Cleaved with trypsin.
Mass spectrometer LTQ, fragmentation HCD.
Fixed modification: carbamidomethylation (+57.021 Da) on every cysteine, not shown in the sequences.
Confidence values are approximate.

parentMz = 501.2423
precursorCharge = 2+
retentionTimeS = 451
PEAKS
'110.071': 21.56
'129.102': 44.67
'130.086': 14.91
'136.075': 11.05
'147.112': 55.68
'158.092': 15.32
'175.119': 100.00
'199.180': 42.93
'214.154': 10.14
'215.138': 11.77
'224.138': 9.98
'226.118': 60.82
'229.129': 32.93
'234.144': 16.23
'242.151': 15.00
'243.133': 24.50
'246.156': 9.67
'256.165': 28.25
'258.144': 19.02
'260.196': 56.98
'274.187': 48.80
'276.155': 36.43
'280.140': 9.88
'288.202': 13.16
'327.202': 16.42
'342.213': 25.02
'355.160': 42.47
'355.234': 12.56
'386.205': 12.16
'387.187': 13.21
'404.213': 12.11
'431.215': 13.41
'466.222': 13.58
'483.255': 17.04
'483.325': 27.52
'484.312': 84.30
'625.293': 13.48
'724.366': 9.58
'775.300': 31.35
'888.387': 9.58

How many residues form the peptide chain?
It has 8 residues.

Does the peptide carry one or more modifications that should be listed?
No, none.

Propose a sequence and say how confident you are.
LLCEHDSK - confident, 99%

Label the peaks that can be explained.
immonium H (110.07); y_1-H2O (129.10); y_1-NH3 (130.09); y_1 (147.11); a_2 (199.18); y_2 (234.14); y_6 (775.30); y_7 (888.39)

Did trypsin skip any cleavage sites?
It has none.